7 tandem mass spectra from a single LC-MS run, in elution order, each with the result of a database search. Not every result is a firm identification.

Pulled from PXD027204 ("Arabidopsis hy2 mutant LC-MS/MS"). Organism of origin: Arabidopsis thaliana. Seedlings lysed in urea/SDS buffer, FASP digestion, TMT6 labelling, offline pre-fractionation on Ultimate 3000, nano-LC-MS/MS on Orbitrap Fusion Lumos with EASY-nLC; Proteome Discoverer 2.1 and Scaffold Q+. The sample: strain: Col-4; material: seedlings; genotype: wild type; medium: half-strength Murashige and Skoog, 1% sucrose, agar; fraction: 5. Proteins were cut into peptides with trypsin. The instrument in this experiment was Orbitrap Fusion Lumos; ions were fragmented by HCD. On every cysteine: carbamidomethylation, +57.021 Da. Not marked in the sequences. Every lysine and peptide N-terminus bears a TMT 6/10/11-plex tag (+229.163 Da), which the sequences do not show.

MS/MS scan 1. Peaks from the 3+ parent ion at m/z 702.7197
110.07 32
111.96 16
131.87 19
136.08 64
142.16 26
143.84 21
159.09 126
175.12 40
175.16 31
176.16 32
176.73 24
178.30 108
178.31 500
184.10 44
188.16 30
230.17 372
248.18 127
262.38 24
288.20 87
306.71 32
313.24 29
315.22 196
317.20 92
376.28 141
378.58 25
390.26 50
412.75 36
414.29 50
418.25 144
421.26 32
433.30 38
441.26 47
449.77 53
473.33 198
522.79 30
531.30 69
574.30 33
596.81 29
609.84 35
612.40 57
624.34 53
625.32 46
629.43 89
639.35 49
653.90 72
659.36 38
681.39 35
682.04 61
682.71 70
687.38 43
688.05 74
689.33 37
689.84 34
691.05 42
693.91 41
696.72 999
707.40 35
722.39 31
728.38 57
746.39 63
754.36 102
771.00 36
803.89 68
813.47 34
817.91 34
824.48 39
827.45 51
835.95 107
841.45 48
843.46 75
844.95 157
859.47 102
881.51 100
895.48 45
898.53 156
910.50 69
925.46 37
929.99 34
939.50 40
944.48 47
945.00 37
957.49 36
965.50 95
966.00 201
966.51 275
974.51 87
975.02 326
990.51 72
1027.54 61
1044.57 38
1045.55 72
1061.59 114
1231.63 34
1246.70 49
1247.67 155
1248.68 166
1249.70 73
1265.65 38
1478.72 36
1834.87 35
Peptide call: STP(ox)QSIWYGPDRPK
Certainty: 70%
Alternatives: n/a
What each peak is: imm(Y) 136.08 | imm(W) 159.09 | whole tag 230.17 | y3-NH3++ 306.71 | y3++ 315.22 | b1+ 317.20 | y1+ 376.28 | a2+ 390.26 | y5-NH3++ 412.75 | b2+ 418.25 | y5++ 421.26 | y6-NH3++ 441.26 | y6++ 449.77 | y2+ 473.33 | y7-NH3++ 522.79 | b3+ 531.30 | y3-NH3+ 612.40 | y8++ 624.34 | y3+ 629.43 | b4+ 659.36 | prec-H2O+++ 696.72 | b5-H2O+ 728.38 | b5+ 746.39 | y5-NH3+ 824.48 | y12-H2O++ 835.95 | b6-H2O+ 841.45 | y12++ 844.95 | b6+ 859.47 | y6-NH3+ 881.51 | y13++ 895.48 | y6+ 898.53 | b7-H2O+ 1027.54 | y7-NH3+ 1044.57 | b7+ 1045.55 | y7+ 1061.59 | y8+ 1247.67 | y8+ isotope 1248.68 | b9+ 1265.65

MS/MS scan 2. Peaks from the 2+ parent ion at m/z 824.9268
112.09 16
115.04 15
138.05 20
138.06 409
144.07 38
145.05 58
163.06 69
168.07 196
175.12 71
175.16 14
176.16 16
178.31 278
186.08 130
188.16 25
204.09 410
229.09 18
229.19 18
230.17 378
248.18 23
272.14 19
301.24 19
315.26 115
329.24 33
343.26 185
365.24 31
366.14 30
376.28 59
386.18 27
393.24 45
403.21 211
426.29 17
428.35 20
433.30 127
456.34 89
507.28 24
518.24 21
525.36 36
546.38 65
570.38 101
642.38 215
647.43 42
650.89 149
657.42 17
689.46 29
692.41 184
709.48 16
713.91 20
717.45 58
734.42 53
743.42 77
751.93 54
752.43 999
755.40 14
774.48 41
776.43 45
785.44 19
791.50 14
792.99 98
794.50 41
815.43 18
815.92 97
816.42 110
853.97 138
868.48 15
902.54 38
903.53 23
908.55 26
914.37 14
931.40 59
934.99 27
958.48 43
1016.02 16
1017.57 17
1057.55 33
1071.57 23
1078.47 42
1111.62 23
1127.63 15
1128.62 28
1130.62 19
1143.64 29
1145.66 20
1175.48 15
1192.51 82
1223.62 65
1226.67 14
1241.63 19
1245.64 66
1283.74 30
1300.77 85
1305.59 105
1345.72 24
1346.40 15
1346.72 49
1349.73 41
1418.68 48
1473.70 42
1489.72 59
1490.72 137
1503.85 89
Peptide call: LLNFGQNNDNNR with an M+1 precursor
Certainty: 99%
Alternatives: n/a
Calculated mass: 1646.8328 Da
Bonds covered: 9 of 11
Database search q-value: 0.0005
What each peak is: imm(R-NH3) 112.09 | y1+ 175.12 | whole tag 230.17 | y2-NH3+ 272.14 | a1+ 315.26 | b1+ 343.26 | y3-NH3+ 386.18 | y3+ 403.21 | a2+ 428.35 | b2+ 456.34 | y4+ 518.24 | b3+ 570.38 | a4+ 689.46 | b4+ 717.45 | b5+ 774.48 | prec-NH3++ 815.92 | prec-NH3++ isotope 816.42 | b6+ 902.54 | y8-NH3+ 914.37 | y8+ 931.40 | y9+ 1078.47 | b8+ 1130.62 | y10-NH3+ 1175.48 | y10+ 1192.51 | b9+ 1245.64 | y11+ 1305.59

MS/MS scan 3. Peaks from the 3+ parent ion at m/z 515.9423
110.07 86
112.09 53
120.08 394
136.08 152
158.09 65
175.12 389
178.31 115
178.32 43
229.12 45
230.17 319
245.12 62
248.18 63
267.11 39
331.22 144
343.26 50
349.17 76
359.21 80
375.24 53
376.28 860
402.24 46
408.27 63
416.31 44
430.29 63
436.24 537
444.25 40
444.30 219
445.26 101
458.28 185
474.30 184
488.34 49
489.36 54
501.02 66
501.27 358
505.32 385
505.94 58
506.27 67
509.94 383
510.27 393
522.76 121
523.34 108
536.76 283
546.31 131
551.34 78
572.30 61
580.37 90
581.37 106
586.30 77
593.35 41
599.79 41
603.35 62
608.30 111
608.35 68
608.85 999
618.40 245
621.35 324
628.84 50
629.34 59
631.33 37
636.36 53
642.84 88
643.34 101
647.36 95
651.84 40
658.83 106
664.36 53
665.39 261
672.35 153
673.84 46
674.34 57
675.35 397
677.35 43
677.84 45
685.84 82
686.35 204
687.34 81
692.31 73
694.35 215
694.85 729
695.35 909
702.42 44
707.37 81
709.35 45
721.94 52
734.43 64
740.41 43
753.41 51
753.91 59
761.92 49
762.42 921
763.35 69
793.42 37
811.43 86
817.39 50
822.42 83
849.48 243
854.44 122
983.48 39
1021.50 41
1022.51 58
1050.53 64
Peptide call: TNTEFVEVLSR with a sodium ion in place of a proton (+21.982 Da); the site is not settled
Certainty: 75%
Alternatives: n/a
What each peak is: imm(R-NH3) 112.09 | imm(F) 120.08 | y1-NH3+ 158.09 | y1+ 175.12 | whole tag 230.17 | y2-NH3+ 245.12 | b1+ 331.22 | y3+ 375.24 | b2+ 445.26 | y4+ 474.30 | prec-H2O+++ 509.94 | prec-H2O+++ isotope 510.27 | b3+ 546.31 | y10-NH3++ 599.79 | y5+ 603.35 | y10++ 608.30 | y6+ 702.42 | y7+ 849.48 | y8-NH3+ 983.48

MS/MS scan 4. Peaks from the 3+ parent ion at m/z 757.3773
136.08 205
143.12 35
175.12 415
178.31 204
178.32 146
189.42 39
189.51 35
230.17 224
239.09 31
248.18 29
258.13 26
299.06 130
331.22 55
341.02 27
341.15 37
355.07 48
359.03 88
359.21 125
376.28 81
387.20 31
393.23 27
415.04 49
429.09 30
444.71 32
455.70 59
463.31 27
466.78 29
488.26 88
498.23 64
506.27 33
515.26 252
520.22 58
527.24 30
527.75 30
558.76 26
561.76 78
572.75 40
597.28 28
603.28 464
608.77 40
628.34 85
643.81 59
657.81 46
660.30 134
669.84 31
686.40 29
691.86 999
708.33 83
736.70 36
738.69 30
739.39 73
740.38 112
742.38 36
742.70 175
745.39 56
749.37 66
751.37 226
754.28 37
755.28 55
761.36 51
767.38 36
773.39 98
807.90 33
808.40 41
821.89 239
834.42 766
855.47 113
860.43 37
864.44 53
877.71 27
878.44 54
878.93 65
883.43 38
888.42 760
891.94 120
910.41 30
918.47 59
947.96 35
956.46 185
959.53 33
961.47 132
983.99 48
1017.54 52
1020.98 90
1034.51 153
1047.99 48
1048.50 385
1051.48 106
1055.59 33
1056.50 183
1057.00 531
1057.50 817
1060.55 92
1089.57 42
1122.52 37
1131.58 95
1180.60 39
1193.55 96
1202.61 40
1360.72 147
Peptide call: no peptide assigned

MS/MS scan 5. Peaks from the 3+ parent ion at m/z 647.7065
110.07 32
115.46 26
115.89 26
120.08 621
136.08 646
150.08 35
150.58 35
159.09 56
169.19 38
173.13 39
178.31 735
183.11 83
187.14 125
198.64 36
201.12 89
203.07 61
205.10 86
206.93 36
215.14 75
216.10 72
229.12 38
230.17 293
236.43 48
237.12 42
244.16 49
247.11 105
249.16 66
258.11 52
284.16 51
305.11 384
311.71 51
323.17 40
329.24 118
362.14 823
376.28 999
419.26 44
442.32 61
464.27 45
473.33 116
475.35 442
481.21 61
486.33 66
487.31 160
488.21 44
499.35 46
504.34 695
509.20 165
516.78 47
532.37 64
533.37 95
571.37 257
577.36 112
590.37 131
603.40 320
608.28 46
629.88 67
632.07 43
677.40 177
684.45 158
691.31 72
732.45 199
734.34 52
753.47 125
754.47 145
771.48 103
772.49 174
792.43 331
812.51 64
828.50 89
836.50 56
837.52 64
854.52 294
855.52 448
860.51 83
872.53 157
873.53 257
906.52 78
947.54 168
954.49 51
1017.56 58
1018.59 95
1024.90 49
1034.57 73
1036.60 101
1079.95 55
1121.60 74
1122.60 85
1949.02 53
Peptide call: VIELSTYIDSDVK with an M+1 precursor
Certainty: 99%
Alternatives: n/a
Calculated mass: 1939.0920 Da
Bonds covered: 11 of 12
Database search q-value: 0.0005
What each peak is: imm(Y) 136.08 | whole tag 230.17 | b1+ 329.24 | y1+ 376.28 | b2+ 442.32 | y2+ 475.35 | b3+ 571.37 | y3+ 590.37 | y4+ 677.40 | b4+ 684.45 | b5-H2O+ 753.47 | b5-H2O+ isotope 754.47 | b5+ 771.48 | b5+ isotope 772.49 | y5+ 792.43 | b6-H2O+ 854.52 | b6-H2O+ isotope 855.52 | b6+ 872.53 | b6+ isotope 873.53

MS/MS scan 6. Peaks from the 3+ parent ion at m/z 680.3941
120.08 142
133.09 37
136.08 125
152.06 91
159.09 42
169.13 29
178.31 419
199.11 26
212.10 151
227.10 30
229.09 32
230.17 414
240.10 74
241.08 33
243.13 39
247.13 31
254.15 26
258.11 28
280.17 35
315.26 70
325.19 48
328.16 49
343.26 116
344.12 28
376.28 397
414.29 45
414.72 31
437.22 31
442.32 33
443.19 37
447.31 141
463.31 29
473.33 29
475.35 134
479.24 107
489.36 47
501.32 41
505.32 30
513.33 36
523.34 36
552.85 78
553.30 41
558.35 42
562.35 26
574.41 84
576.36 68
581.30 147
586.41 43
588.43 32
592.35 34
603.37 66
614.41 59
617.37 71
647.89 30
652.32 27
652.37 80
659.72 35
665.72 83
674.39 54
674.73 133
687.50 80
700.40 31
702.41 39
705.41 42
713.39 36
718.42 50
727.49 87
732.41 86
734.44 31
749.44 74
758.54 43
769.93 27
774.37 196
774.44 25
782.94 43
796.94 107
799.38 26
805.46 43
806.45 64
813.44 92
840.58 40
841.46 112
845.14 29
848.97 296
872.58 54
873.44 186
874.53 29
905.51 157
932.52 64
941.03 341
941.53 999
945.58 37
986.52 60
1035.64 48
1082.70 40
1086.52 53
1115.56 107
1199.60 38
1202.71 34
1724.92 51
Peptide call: LASLLLLEETEEAK, carrying a sodium ion in place of a proton (+21.982 Da) at an undetermined site
Certainty: 90%
Alternatives: n/a
What each peak is: whole tag 230.17 | y3-NH3++ 280.17 | a1+ 315.26 | b1+ 343.26 | y1+ 376.28 | b2+ 414.29 | y2+ 447.31 | a3+ 473.33 | y6++ 479.24 | b3+ 501.32 | y3-H2O+ 558.35 | y3+ 576.36 | a4+ 586.41 | b4+ 614.41 | prec-H2O+++ 674.39 | prec-NH3+++ 674.73 | y10++ 713.39 | b5+ 727.49 | y11++ 769.93 | y5+ 806.45 | y12++ 813.44 | b6+ 840.58 | y13++ 848.97 | b8+ 1082.70 | y7+ 1086.52 | y8+ 1199.60

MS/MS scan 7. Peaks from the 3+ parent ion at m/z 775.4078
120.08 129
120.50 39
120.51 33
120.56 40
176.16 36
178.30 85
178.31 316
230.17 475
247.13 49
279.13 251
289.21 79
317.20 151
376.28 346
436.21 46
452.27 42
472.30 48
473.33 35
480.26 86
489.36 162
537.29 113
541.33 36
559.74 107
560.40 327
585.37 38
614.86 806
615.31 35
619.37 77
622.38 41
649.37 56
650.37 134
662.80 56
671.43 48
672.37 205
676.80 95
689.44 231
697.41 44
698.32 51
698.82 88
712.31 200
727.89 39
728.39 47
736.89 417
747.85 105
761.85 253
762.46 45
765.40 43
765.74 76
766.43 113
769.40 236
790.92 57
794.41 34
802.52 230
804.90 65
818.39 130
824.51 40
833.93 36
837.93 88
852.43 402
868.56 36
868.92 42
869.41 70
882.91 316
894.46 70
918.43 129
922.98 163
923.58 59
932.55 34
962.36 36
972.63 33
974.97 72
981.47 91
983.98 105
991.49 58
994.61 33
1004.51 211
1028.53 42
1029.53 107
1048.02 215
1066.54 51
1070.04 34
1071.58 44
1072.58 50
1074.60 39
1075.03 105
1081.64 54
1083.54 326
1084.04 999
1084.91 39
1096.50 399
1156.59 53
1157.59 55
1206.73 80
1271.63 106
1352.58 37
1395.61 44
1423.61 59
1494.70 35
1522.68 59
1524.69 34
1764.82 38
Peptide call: unassigned